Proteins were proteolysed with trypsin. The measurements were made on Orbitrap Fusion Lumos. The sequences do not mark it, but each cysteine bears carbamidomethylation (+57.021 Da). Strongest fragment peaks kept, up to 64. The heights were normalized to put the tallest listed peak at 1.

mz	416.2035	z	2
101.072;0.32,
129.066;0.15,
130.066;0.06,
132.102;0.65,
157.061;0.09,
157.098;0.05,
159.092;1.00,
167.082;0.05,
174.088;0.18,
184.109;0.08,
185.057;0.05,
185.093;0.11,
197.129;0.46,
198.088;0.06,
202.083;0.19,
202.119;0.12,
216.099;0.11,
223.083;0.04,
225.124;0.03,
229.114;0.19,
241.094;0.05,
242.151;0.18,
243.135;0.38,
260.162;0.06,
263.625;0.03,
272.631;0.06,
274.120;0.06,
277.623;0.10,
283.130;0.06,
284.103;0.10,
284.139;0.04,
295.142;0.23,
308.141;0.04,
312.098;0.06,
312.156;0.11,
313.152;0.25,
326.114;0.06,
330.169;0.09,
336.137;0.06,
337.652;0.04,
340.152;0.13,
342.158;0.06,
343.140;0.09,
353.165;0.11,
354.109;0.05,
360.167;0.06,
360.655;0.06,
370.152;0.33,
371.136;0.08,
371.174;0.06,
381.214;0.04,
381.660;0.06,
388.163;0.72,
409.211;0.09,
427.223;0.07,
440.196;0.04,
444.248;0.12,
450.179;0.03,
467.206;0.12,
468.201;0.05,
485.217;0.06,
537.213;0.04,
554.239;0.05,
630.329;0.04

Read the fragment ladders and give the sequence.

The precursor at m/z 416.2035, charge 2+, has a neutral mass of 830.392 Da.

y series from the C-terminal end, starting value H2O + H+ (19.018):
y1 132.102: +113.084 = L/I
y2 260.162: +128.060 = Q
y4 444.248: +184.086 = a gap that could be P + S
y5 630.329: +186.081 = W
The last y ion falls 201.07 short of MH+, which corresponds to a gap that could be N + S

With a proton (1.007) as the starting point, the b ladder from the N-terminus reads:
b2 202.083: +201.076 = a gap that could be N + S
b3 388.163: +186.080 = W
b4 485.217: +97.054 = P
Final b -> MH+ less water: 328.17 = an unread stretch

Between the cleavages of b 485.217 and y 260.162, by the precursor mass: 87.03 = S

Result: [201.076 Da]WPSQL, incomplete where a mass is shown. Read L as L or I.

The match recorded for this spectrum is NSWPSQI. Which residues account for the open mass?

201.076 Da is NS, whose residues add up to 201.075.
Peptide mass: 830.392 Da (calculated).

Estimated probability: 0.95
Identified fragments:
m/z 132.10: y1 +I
m/z 260.16: y2 +Q
m/z 444.25: y4 +PS
m/z 630.33: y5 +W
m/z 202.08: b2 +NS
m/z 388.16: b3 +W
m/z 485.22: b4 +P
m/z 242.15: y2-H2O
m/z 243.14: y2-NH3
m/z 330.17: y3-NH3
m/z 427.22: y4-NH3
m/z 185.06: b2-NH3
m/z 370.15: b3-H2O
m/z 371.14: b3-NH3
m/z 467.21: b4-H2O
m/z 554.24: b5-H2O
m/z 174.09: a2
m/z 360.17: a3
m/z 157.10: internal PS-CO
m/z 167.08: internal PS-H2O
m/z 185.09: internal PS
m/z 198.09: internal SQ-H2O
m/z 216.10: internal SQ
m/z 274.12: internal SW
m/z 284.14: internal WP
m/z 295.14: internal PSQ-H2O
m/z 313.15: internal PSQ
m/z 353.17: internal SWP-H2O
m/z 371.17: internal SWP
m/z 101.07: imm Q
m/z 159.09: imm W